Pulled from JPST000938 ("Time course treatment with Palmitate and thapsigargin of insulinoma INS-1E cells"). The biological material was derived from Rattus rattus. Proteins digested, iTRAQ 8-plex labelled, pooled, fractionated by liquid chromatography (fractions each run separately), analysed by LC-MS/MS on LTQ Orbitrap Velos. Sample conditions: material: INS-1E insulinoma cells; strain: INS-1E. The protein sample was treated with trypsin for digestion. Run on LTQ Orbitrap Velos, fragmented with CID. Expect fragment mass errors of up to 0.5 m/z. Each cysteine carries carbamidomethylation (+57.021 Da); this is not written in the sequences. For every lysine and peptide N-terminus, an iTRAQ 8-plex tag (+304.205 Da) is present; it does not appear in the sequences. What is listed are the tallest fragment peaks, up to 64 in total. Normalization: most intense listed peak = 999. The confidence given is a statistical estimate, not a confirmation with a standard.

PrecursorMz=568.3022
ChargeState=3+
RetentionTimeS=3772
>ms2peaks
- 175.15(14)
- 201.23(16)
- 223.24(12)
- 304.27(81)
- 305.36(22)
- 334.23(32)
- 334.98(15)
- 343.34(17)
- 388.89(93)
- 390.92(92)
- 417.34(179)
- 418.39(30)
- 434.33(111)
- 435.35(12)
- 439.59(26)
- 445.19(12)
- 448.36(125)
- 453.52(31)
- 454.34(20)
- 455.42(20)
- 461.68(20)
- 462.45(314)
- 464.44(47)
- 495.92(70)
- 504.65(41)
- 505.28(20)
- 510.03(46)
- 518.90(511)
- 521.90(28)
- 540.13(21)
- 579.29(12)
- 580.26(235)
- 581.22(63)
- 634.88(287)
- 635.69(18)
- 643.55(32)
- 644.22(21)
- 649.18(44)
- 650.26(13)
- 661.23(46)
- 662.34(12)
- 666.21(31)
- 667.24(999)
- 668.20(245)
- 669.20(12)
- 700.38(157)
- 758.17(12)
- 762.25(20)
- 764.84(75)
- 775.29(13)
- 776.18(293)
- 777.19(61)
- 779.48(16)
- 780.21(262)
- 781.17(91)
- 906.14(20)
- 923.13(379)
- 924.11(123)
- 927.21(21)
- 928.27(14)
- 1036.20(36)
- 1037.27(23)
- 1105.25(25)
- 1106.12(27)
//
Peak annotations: 304.27 (y2 +Q(deam)R); 417.34 (y3 +L); 580.26 (y4 +Y); 667.24 (y5 +S); 334.23 (y5 2+); 780.21 (y6 +I); 390.92 (y6 2+); 927.21 (y7 +F); 464.44 (y7 2+); 521.90 (y8 2+ +D); 434.33 (b1 +E); 661.23 (b3 +LN); 776.18 (b4 +D); 388.89 (b4 2+); 923.13 (b5 +F); 462.45 (b5 2+); 518.90 (b6 2+ +I); 700.38 (b9 2+ +SYL); 764.84 (b10 2+ +Q(deam)); 634.88 (b8-H2O 2+); 418.39 (y3 13C); 435.35 (b1 13C); 581.22 (y4 13C); 662.34 (b3 13C); 668.20 (y5 13C); 777.19 (b4 13C); 781.17 (y6 13C); 924.11 (b5 13C); 928.27 (y7 13C)
Assignment: ELNDFISYLQ(deam)R
Match confidence: 0.99
Mods: deamidation on Q10 | Precursor error: -1.9 ppm | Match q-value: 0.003 | Order not fixed by the main ion series: L2-N3